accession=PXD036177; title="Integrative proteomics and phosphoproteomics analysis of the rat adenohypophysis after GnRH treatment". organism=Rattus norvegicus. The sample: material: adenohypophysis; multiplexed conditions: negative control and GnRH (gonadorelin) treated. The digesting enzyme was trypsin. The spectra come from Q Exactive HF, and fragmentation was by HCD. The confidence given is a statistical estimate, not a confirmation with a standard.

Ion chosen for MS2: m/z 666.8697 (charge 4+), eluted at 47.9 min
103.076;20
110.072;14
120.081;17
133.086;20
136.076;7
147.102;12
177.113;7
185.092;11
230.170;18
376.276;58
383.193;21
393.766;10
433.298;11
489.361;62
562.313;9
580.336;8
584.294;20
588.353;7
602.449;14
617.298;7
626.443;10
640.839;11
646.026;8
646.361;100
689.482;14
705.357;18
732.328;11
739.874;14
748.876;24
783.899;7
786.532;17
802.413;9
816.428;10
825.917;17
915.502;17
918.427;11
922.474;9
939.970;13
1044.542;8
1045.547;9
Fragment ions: y1 (376.276), y2 (489.361), y3 (602.449), y4 (689.482), y5 (786.532), y5++ (393.766), b5 (816.428), b6 (915.502), b8++ (584.294), b9++ (640.839), b10++ (705.357), b11++ (748.876), b13++ (825.917), b15++ (939.970), b11-H2O++ (739.874), internal SP (185.092), internal PGID (383.193), immonium H (110.072), intact tag (230.170)
Ranked matches:
  [TMT6plex]-DTQEIVHDLESPGIDPSIIK[TMT6plex] 99%
Modified residues: a TMT 6/10/11-plex tag on the N-terminus and a TMT 6/10/11-plex tag on K20
Theoretical neutral mass: 2663.4424 Da
Precursor mass error: +2.8 ppm
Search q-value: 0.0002
Protein match: Microtubule-actin cross-linking factor 1 (Macf1, D3ZHV2)
Species: Rattus norvegicus